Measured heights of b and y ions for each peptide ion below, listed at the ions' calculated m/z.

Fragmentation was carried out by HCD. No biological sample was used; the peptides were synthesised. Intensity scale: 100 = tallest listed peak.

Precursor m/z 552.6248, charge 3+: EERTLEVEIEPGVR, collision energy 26
175.1190	4% "y1"
214.6344	19% "y4^2+"
331.2088	5% "y3"
335.6978	4% "y6^2+"
379.6876	6% "b6^2+"
400.2191	1% "y7^2+"
428.2616	100% "y4"
429.2218	4% "b7^2+"
449.7533	3% "y8^2+"
493.7431	18% "b8^2+"
550.2852	5% "b9^2+"
557.3042	37% "y5"
614.8064	1% "b10^2+"
629.3253	5% "b5"
670.3882	33% "y6"
758.3679	28% "b6"
799.4308	16% "y7"
857.4363	16% "b7"
898.4993	3% "y8"
986.4789	29% "b8"
1099.5630	4% "b9"
1228.6056	2% "b10"

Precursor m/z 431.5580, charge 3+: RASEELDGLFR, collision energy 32
158.0924	3% "b3^2+"
175.1190	13% "y1"
228.1455	4% "b2"
315.1775	7% "b3"
322.1874	26% "y2"
435.2714	8% "y3"
444.2201	38% "b4"
492.2929	59% "y4"
573.2627	100% "b5"
607.3198	60% "y5"
686.3468	8% "b6"
720.4039	7% "y6"
801.3737	2% "b7"
858.3952	3% "b8"

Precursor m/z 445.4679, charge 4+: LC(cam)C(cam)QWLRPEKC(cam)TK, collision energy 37
147.1128	100% "y1"
248.1605	57% "y2"
274.1220	50% "b2"
381.6944	11% "y6^2+"
408.1911	57% "y3"
434.1526	10% "b3"
459.7449	41% "y7^2+"
516.2869	90% "y8^2+"
536.2861	32% "y4"
609.3266	94% "y9^2+"
622.2892	19% "b9^2+"
673.3559	30% "y10^2+"
753.3712	13% "y11^2+"
762.3815	50% "y6"
918.4825	12% "y7"
1031.5667	12% "y8"
1217.6460	8% "y9"

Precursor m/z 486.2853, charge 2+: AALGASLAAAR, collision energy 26
143.0815	13% "b2"
175.1190	2% "y1"
246.1561	3% "y2"
256.1656	10% "b3"
313.1870	9% "b4"
317.1932	8% "y3"
330.1954	1% "y7^2+"
384.2242	5% "b5"
388.2303	22% "y4"
415.2481	22% "y9^2+"
450.7667	2% "y10^2+"
471.2562	2% "b6"
501.3144	16% "y5"
584.3402	1% "b7"
588.3464	45% "y6"
659.3835	25% "y7"
716.4050	100% "y8"
829.4890	20% "y9"

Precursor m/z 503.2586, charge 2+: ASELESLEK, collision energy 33
147.1128	39% "y1"
159.0764	34% "b2"
276.1554	22% "y2"
288.1190	14% "b3"
359.7027	3% "y6^2+"
389.2395	18% "y3"
401.2031	2% "b4"
476.2715	55% "y4"
605.3141	70% "y5"
718.3981	100% "y6"
847.4407	60% "y7"
934.4728	33% "y8"

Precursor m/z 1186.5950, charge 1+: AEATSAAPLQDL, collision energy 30
132.1019	3% "y1"
201.0870	4% "b2"
272.1241	7% "b3"
373.1718	4% "b4"
375.1874	24% "y3"
531.2409	12% "b6"
585.3243	100% "y5"
602.2780	8% "b7"
656.3614	20% "y6"

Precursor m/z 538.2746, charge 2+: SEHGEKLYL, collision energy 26
132.1019	6% "y1"
217.0819	6% "b2"
295.1652	29% "y2"
354.1408	16% "b3"
391.1956	6% "b7^2+"
408.2493	2% "y3"
411.1623	3% "b4"
430.2372	100% "y7^2+"
472.7273	58% "b8^2+"
494.7585	4% "y8^2+"
536.3442	3% "y4"
540.2049	7% "b5"
665.3868	2% "y5"
668.2998	12% "b6"
722.4083	22% "y6"
781.3839	27% "b7"
859.4672	12% "y7"
944.4472	9% "b8"

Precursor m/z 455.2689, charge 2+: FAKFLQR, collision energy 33
175.1190	38% "y1"
219.1128	8% "b2"
303.1775	7% "y2"
346.2161	26% "y5^2+"
347.2078	2% "b3"
381.7347	15% "y6^2+"
416.2616	29% "y3"
494.2762	6% "b4"
563.3300	100% "y4"
691.4250	56% "y5"
762.4621	23% "y6"

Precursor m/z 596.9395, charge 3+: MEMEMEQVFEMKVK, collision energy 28
147.1128	8% "y1"
246.1812	6% "y2"
261.0904	68% "b2"
374.2762	6% "y3"
391.2175	10% "y6^2+"
392.1308	9% "b3"
440.7517	4% "y7^2+"
504.7810	2% "y8^2+"
505.3167	12% "y4"
521.1735	14% "b4"
569.3022	6% "y9^2+"
634.3593	19% "y5"
634.8225	22% "y10^2+"
652.2139	7% "b5"
699.3438	25% "y11^2+"
764.8641	100% "y12^2+"
781.2565	6% "b6"
781.4277	51% "y6"
829.3853	52% "y13^2+"
880.4961	19% "y7"
909.3151	9% "b7"
1008.3835	1% "b8"
1008.5547	10% "y8"
1137.5973	8% "y9"
1268.6377	7% "y10"
1397.6803	2% "y11"

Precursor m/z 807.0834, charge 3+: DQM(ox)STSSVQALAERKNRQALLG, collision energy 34
189.1234	2% "y2"
244.0928	63% "b2"
391.1282	23% "b3"
478.1602	3% "b4"
528.3253	9% "y9^2+"
628.3651	9% "y11^2+"
684.9072	6% "y12^2+"
720.4257	15% "y13^2+"
771.4471	3% "y7"
784.4550	32% "y14^2+"
833.9892	29% "y15^2+"
877.5052	50% "y16^2+"
899.5421	4% "y8"
921.0212	94% "y17^2+"
971.5450	63% "y18^2+"
1015.0611	100% "y19^2+"
1088.5787	16% "y20^2+"

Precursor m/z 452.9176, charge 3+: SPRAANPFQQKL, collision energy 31
132.1019	4% "y1"
185.0921	1% "b2"
260.1969	10% "y2"
299.1588	6% "b6^2+"
341.1932	2% "b3"
347.6852	10% "b7^2+"
380.7213	20% "y6^2+"
388.2554	5% "y3"
412.2303	4% "b4"
421.2194	2% "b8^2+"
483.2674	19% "b5"
516.3140	10% "y4"
597.3104	100% "b6"
663.3824	14% "y5"
760.4352	12% "y6"
841.4315	2% "b8"